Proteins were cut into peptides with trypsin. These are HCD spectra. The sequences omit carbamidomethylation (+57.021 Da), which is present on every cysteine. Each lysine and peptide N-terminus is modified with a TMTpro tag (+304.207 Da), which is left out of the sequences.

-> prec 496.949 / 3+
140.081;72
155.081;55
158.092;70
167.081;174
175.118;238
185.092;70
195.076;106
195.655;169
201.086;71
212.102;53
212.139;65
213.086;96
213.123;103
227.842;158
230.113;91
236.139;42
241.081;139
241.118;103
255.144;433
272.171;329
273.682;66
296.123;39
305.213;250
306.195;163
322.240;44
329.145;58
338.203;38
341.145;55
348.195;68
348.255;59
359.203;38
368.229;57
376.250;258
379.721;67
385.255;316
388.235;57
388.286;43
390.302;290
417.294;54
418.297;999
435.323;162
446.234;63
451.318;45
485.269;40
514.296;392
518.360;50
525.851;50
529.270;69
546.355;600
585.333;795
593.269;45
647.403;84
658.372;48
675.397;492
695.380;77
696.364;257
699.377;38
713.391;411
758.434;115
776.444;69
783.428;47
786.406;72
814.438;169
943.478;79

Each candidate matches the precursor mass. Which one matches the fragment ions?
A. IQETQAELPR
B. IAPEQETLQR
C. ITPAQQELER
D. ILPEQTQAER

The answer is IQETQAELPR, option A. The number of matched b and y ions is 12 for A, 2 for B, 2 for C and 2 for D.

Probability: 0.99
Ions assigned: y(1)-NH3 158.092, y(1) 175.118, int. AE 201.086, int. TQ-H2O 212.102, int. TQ 230.113, y(2)-NH3 255.144, y(2) 272.171, intact tag 305.213, int. QAE 329.145, y(6)-H2O++ 348.195, y(3)-NH3 368.229, y(3) 385.255, a(1) 390.302, b(1) 418.297, y(4) 514.296, a(2) 518.360, b(2) 546.355, y(5) 585.333, a(3) 647.403, b(3)-NH3 658.372, b(3) 675.397, y(6)-H2O 695.380, y(6)-NH3 696.364, y(6) 713.391, b(4)-H2O 758.434, b(4) 776.444, y(7) 814.438, y(8) 943.478